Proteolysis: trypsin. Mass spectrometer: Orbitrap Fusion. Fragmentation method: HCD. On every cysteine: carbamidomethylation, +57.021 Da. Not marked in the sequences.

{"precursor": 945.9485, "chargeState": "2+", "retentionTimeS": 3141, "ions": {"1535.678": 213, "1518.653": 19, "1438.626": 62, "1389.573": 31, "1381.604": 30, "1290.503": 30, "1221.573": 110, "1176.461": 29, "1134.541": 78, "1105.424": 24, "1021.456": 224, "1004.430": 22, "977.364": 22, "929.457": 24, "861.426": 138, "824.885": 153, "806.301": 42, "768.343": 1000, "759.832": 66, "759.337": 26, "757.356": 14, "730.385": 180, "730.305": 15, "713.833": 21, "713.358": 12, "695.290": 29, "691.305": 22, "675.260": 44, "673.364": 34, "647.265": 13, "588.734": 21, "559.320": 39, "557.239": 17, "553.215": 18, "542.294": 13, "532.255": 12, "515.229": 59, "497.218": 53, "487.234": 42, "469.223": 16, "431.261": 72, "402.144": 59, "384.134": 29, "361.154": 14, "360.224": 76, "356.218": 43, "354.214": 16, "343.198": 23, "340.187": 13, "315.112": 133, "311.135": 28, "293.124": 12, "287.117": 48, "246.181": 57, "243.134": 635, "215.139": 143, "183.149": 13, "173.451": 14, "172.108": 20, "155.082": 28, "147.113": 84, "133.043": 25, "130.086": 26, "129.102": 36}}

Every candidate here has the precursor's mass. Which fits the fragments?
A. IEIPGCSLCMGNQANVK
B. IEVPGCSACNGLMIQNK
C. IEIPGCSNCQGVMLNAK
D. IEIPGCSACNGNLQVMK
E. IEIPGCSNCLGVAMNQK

Result: A, IEIPGCSLCMGNQANVK.

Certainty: 0.99
Identified fragments: 147.113 y1 | 246.181 y2 | 360.224 y3 | 431.261 y4 | 559.320 y5 | 673.364 y6 | 730.385 y7 | 861.426 y8 | 1021.456 y9 | 1134.541 y10 | 1221.573 y11 | 1381.604 y12 | 691.305 y12^2+ | 1438.626 y13 | 1535.678 y14 | 768.343 y14^2+ | 824.885 y15^2+ | 243.134 b2 | 356.218 b3 | 757.356 b7 | 129.102 y1-H2O | 130.086 y1-NH3 | 343.198 y3-NH3 | 542.294 y5-NH3 | 713.358 y7-NH3 | 1004.430 y9-NH3 | 1518.653 y14-NH3 | 759.337 y14-H2O^2+ | 759.832 y14-NH3^2+ | 215.139 a2 | 155.082 int. PG | 315.112 int. PGC | 340.187 int. EIP | 361.154 int. CSL | 402.144 int. PGCS | 515.229 int. PGCSL | 675.260 int. PGCSLC | 133.043 C(cam) immonium